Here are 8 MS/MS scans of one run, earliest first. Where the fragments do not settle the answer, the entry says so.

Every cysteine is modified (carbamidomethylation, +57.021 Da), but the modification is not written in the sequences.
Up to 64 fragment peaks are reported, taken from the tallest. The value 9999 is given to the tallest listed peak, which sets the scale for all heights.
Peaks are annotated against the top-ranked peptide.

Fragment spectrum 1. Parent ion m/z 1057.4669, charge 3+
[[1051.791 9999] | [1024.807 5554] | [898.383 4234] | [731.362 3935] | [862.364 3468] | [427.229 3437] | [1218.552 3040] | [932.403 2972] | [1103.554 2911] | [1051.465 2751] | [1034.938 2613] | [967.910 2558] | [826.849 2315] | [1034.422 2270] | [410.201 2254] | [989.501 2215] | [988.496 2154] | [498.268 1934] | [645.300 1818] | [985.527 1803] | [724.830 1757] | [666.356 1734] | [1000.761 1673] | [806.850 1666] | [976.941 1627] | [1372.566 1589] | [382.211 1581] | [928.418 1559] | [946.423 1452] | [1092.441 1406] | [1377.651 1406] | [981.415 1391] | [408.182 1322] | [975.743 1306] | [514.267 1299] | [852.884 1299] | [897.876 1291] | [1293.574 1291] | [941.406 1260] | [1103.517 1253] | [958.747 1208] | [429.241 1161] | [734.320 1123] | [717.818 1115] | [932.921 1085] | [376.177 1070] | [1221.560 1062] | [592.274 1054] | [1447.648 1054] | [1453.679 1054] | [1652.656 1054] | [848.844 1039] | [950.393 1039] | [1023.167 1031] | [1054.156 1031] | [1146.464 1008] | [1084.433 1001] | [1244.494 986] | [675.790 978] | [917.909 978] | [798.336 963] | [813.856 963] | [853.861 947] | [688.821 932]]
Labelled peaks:
429.241  y5
731.362  y8 +NTS
988.496  y11 +GSL
1103.517  y12 +D
1218.552  y13 +D
645.300  y14++ +A
688.821  y15++ +S
1447.648  y16 +A
852.884  y19++ +GEA
1293.574  y27++
1372.566  y29++ +AS
1000.761  y32+++ +GAQ
427.229  b5
498.268  b6 +A
1652.656  b17
826.849  b17++
862.364  b18++ +A
897.876  b19++ +A
941.406  b20++ +S
1034.422  b22++ +AD
410.201  b5-NH3
666.356  b8-H2O
853.861  b18-NH3++
932.403  b20-H2O++
967.910  b21-H2O++
1024.807  parent-H3PO4+++
1051.465  parent-H2O+++
1051.791  parent-NH3+++
989.501  y11 13C
Peptide: AVGAQASVGSRS[Phospho]EGEGEAASADDGSLNTSGAGPK
Certainty: 0.40
Could also be: AVGAQASVGS[Phospho]RSEGEGEAASADDGSLNTSGAGPK 0.30; AVGAQAS[Phospho]VGSRSEGEGEAASADDGSLNTSGAGPK 0.15

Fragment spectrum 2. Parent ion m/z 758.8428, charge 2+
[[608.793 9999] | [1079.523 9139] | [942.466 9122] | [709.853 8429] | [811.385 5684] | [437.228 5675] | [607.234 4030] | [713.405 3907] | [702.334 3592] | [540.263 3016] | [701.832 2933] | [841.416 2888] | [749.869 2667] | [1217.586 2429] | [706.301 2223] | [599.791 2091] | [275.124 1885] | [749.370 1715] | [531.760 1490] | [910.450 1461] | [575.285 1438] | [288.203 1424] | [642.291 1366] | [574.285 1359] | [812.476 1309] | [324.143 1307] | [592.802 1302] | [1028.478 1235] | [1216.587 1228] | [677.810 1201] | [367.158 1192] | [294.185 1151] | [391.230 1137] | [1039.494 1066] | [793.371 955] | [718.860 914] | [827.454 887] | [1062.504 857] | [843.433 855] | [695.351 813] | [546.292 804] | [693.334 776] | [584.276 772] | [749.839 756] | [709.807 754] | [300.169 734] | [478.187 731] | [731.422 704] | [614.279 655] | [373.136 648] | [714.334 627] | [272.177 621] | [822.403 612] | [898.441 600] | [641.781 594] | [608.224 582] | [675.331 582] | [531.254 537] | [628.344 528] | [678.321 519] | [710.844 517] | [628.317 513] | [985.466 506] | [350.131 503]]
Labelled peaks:
294.185  y2 +FK
391.230  y3 +P
714.334  y5 +RS[Phospho]
811.385  y6 +P
910.450  y7 +V
1039.494  y8 +E
584.276  y9++ +Q
350.131  b3 +YAD
478.187  b4 +Q
607.234  b5 +E
706.301  b6 +V
713.405  y6-H3PO4
793.371  y6-H2O
812.476  y7-H3PO4
575.285  y9-H2O++
592.802  y10-H3PO4++
628.317  y11-H3PO4++
1028.478  b9-H3PO4
709.853  parent-H3PO4++
749.839  parent-H2O++
373.136  int. DQE
Peptide: YADQEVPRS[Phospho]PFK
Certainty: 0.99
Could also be: none in contention
Calculated mass: 1515.6759 Da

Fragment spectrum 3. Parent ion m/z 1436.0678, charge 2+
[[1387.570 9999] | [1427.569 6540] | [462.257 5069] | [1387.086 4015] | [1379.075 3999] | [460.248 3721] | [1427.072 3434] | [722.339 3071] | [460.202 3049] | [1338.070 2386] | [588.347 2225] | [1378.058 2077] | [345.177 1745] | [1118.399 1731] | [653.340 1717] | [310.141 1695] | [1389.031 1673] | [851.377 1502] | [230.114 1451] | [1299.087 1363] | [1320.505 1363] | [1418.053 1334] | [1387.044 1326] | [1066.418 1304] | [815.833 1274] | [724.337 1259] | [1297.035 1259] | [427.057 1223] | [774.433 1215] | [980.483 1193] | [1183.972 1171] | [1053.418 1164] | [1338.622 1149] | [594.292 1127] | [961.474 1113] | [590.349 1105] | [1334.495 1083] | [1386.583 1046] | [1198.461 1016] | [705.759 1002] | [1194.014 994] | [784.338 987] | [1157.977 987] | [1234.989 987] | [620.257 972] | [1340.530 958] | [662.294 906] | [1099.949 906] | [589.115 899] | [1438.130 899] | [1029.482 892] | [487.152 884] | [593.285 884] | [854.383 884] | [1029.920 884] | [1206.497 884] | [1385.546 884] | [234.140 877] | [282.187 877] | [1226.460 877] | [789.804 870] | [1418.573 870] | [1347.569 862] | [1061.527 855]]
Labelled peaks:
462.257  y4
593.285  y5 +M
722.339  y6 +E
851.377  y7 +E
1206.497  y20++
460.202  b4
345.177  y3-H2O
961.474  b9-H2O
1385.546  b12-H2O
1386.583  b12-NH3
815.833  b14-NH3++
1066.418  b18-H2O++
1387.086  parent-H3PO4++
1427.072  parent-H2O++
1427.569  parent-NH3++
Peptide: ETQTPLATHQS[Phospho]EEDEEDEEMVESK
Certainty: 0.45
Could also be: ETQTPLAT[Phospho]HQSEEDEEDEEMVESK 0.10

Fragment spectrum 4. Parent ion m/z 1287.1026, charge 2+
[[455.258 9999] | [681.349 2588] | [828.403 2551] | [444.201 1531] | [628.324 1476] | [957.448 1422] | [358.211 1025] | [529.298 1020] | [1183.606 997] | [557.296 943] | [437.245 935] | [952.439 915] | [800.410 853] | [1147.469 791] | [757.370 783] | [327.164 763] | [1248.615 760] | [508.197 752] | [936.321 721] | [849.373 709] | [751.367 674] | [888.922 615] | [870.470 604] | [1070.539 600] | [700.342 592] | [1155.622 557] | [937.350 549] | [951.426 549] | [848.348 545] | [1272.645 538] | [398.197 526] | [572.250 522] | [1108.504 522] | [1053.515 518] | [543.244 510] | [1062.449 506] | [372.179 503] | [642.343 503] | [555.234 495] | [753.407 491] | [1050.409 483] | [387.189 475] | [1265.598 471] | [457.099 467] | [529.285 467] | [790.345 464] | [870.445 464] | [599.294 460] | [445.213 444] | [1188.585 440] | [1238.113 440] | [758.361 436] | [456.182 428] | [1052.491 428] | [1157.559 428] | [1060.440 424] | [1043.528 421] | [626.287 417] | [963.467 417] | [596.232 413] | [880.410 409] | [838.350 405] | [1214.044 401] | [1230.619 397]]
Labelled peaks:
358.211  y3 +PNK
455.258  y4 +P
681.349  y6 +PE
848.348  y7 +S[Phospho]
1060.440  y9 +PD
1147.469  y10 +S
444.201  b4
557.296  b5 +L
628.324  b6 +A
757.370  b7 +E
828.403  b8 +A
957.448  b9 +E
1070.539  b10 +I
1183.606  b11 +I
1108.504  b20++
1214.044  b22++ +PN
437.245  y4-H2O
1053.515  b10-NH3
529.298  a5
800.410  a8
1155.622  a11
1238.113  parent-H3PO4++
Peptide: GKEELAEAEIIKDSPDS[Phospho]PEPPNK
Certainty: 0.95
Could also be: none in contention
Calculated mass: 2572.1946 Da

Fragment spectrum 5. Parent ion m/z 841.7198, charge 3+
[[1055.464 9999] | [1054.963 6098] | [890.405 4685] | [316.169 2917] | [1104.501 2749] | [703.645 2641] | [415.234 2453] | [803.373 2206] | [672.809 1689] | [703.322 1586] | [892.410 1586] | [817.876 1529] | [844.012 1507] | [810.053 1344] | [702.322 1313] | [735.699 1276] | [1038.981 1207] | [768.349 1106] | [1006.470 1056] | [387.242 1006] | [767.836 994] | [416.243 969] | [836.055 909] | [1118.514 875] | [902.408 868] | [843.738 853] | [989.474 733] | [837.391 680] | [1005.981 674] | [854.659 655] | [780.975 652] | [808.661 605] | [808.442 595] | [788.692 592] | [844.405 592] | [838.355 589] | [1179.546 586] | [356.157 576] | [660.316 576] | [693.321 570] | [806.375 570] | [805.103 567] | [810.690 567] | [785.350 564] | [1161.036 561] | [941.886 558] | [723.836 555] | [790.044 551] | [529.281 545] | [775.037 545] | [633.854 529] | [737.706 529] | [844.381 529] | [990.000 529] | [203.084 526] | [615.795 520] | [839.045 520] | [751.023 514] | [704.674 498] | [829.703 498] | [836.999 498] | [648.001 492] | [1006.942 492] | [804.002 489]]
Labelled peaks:
702.322  y6
803.373  y7 +T
890.405  y8 +S
989.474  y9 +V
1118.514  y10 +E
672.809  y12++ +PE
1054.963  y19++
1104.501  y20++ +V
1161.036  y21++ +I
203.084  b2 +AM
316.169  b3 +I
415.234  b4 +V
1179.546  b11
703.322  b13++ +PE
767.836  b14++ +E
1005.981  y19-H3PO4++
902.408  b17-H2O++
387.242  a4
836.055  parent-NH3+++
1055.464  y19++ 13C
Peptide: AMIVPSS[Phospho]PSKTPEEVSTPAEEEK
Certainty: 0.50
Could also be: AMIVPSSPS[Phospho]KTPEEVSTPAEEEK 0.20; AMIVPSSPSKT[Phospho]PEEVSTPAEEEK 0.10; AMIVPS[Phospho]SPSKTPEEVSTPAEEEK 0.10

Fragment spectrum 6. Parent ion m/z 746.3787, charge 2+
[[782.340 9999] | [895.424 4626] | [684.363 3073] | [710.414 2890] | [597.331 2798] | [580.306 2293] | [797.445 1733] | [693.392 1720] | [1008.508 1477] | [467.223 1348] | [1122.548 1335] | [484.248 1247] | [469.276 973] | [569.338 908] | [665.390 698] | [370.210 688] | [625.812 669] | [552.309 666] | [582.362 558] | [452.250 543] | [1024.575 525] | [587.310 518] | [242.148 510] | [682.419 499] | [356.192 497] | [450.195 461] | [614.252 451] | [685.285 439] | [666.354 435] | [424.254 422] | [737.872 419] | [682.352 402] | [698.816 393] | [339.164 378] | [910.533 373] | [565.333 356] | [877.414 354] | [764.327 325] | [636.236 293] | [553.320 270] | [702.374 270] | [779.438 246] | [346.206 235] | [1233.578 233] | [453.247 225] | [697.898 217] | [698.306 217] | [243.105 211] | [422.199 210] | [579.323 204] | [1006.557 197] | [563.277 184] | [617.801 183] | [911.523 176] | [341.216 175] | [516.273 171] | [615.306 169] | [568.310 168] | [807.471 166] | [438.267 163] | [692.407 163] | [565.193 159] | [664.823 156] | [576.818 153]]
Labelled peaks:
346.206  y4
614.252  y6 +S[Phospho]T
685.285  y7 +A
782.340  y8 +P
895.424  y9 +I
1008.508  y10 +I
1122.548  y11 +N
625.812  y12++ +Q
682.352  y13++ +L
242.148  b3 +GAL
370.210  b4 +Q
484.248  b5 +N
597.331  b6 +I
710.414  b7 +I
807.471  b8 +P
516.273  y6-H3PO4
587.310  y7-H3PO4
684.363  y8-H3PO4
764.327  y8-H2O
797.445  y9-H3PO4
877.414  y9-H2O
910.533  y10-H3PO4
1024.575  y11-H3PO4
1233.578  y12-NH3
576.818  y12-H3PO4++
467.223  b5-NH3
579.323  b6-H2O
580.306  b6-NH3
692.407  b7-H2O
693.392  b7-NH3
569.338  a6
682.419  a7
737.872  parent-NH3++
243.105  int. QN
341.216  int. NII
356.192  int. LQN
438.267  int. NIIP
469.276  int. LQNI
Peptide: GALQNIIPAS[Phospho]TGAAK
Certainty: 0.70
Could also be: GALQNIIPAST[Phospho]GAAK 0.25

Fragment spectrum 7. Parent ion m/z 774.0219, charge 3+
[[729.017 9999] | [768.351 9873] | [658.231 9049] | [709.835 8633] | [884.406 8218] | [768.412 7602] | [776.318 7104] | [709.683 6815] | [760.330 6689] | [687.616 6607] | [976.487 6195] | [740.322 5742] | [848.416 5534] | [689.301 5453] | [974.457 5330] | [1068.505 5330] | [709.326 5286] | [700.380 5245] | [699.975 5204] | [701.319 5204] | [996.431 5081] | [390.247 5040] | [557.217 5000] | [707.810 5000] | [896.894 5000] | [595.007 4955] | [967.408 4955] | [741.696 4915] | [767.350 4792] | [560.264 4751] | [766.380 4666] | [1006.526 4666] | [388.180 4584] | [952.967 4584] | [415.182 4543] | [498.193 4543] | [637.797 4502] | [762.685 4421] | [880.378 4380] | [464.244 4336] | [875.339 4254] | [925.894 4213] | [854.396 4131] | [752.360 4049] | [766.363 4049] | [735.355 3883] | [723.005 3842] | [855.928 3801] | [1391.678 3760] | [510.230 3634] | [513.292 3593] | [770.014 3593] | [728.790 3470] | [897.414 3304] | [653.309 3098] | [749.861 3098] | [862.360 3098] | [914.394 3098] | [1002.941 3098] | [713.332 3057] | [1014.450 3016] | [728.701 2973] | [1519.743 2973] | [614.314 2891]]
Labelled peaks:
658.231  y5
884.406  y7 +LL
896.894  y15++
415.182  b4
752.360  b7 +ISH
560.264  y5-H3PO4
996.431  y8-NH3
976.487  b9-NH3
709.835  b13-H2O++
766.380  b14-H2O++
1014.450  b18-NH3++
768.351  parent-NH3+++
Peptide: EGLDISHLQGQEELLS[Phospho]SQEK
Certainty: 0.60
Could also be: EGLDISHLQGQEELLSS[Phospho]QEK 0.30

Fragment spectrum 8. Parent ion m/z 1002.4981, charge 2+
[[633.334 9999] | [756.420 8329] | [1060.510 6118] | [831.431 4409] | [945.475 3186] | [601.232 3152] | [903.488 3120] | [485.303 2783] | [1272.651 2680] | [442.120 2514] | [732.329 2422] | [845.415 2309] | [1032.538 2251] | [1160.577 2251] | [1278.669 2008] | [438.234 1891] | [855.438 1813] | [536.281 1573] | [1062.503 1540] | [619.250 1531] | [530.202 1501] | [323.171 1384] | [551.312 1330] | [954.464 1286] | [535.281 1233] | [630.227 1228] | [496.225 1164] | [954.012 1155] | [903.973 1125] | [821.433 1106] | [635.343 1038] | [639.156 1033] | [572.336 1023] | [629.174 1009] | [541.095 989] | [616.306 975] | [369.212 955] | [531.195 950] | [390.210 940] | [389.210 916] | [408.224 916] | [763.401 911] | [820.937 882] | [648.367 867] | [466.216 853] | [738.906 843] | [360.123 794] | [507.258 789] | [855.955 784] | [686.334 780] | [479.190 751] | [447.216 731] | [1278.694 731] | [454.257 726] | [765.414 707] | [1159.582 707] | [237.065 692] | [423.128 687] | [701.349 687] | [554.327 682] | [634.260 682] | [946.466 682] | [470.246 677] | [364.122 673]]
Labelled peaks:
389.210  y4
536.281  y5 +F
633.334  y6 +P
831.431  y8 +PT
945.475  y9 +N
1060.510  y10 +D
1159.582  y11 +V
1272.651  y12 +L
820.937  y16++
364.122  b3 +VPS[Phospho]
619.250  b6 +PSA
732.329  b7 +L
845.415  b8 +L
616.306  y6-NH3
763.401  y15-H2O++
855.438  y17-H3PO4++
903.973  y18-H3PO4++
530.202  b5-H2O
601.232  b6-H2O
369.212  int. PSAL
423.128  int. S[Phospho]PSA
821.433  y16++ 13C
Peptide: VPS[Phospho]PSALLVDNPTPFGNAK
Certainty: 0.95
Could also be: none in contention
Calculated mass: 2002.9765 Da

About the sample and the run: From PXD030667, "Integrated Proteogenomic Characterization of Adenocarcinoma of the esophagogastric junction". The sample was prepared from Homo sapiens. Proteolysis: trypsin. The spectra were recorded on autoflex.